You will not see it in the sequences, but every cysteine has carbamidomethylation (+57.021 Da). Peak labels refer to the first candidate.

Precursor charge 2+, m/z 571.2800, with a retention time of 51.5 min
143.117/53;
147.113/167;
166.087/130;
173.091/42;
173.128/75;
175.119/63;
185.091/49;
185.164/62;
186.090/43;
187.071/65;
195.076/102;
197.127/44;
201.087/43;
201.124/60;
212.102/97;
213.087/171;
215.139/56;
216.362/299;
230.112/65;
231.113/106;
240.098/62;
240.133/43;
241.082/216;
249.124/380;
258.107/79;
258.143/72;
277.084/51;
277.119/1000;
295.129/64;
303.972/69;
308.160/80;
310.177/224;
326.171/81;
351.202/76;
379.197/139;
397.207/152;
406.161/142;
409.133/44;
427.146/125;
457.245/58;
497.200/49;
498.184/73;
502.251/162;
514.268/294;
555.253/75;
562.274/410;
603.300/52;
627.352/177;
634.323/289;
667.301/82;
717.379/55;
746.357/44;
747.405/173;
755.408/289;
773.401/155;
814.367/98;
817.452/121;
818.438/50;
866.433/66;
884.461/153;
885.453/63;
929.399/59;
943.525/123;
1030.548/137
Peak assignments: 147.11 [y1]; 310.18 [y2]; 457.25 [y3]; 514.27 [y4]; 627.35 [y5]; 755.41 [y7]; 884.46 [y8]; 258.11 [b2]; 866.43 [y8-H2O]; 240.10 [b2-H2O]; 241.08 [b2-NH3]; 427.15 [b4-NH3]; 497.20 [b5-H2O]; 498.18 [b5-NH3]; 667.30 [b7-H2O]; 814.37 [b8-H2O]; 230.11 [a2]; 562.27 [prec-H2O++]
Proposed sequence: QEEGALGFYK
Confidence: almost certain
Chemical formula: C52H76N12O17
Taxon: Bos taurus

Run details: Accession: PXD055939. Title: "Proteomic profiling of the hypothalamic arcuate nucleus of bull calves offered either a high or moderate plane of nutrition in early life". Source species: Bos taurus. Recorded for this sample: material: hypothalamic arcuate nucleus. Proteolytic enzyme: trypsin. Run on Q Exactive HF, fragmented with HCD.